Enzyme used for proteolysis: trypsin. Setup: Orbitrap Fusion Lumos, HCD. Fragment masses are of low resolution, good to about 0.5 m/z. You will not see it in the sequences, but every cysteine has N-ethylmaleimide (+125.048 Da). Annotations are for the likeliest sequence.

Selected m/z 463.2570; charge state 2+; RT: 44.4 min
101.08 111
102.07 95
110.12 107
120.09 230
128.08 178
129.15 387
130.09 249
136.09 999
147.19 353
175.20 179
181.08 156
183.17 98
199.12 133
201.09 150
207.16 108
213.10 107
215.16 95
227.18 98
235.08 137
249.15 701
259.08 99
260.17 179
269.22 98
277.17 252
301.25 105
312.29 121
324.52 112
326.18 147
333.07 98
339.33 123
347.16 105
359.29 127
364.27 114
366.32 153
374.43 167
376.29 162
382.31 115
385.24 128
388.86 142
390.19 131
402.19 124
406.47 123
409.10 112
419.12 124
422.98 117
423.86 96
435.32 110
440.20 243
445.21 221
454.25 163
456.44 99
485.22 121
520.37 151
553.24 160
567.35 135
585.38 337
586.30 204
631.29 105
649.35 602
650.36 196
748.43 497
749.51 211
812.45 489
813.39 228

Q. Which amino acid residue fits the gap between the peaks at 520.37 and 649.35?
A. The gap is 128.98, which matches glutamate (E), residue mass 129.04.

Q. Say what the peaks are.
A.
y1+	147.19
y2+	260.17
y4+	520.37
y5+	649.35
y6+	812.45
b2+	277.17
b4+	553.24
y1-H2O+	129.15
b2-H2O+	259.08
a2+	249.15
parent-H2O++	454.25
imm(Y)	136.09
y5+ M+1	650.36
y6+ M+1	813.39

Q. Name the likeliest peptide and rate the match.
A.
- LYEM(+15.99)ILK (prob. 99%)

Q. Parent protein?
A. ADP-ribosylation factor-like protein 4C (ARL4C, P56559, Homo sapiens), residues 175 to 181; the same sequence is also encoded elsewhere (other genes: 3).

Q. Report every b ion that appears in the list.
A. b2 and b4.

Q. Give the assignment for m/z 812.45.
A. That peak, m/z 812.45, is y6+: the last 6 residues (YEMILK), charge 1+.

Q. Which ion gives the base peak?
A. mz=136.09; ion=imm(Y); description=the immonium ion of tyrosine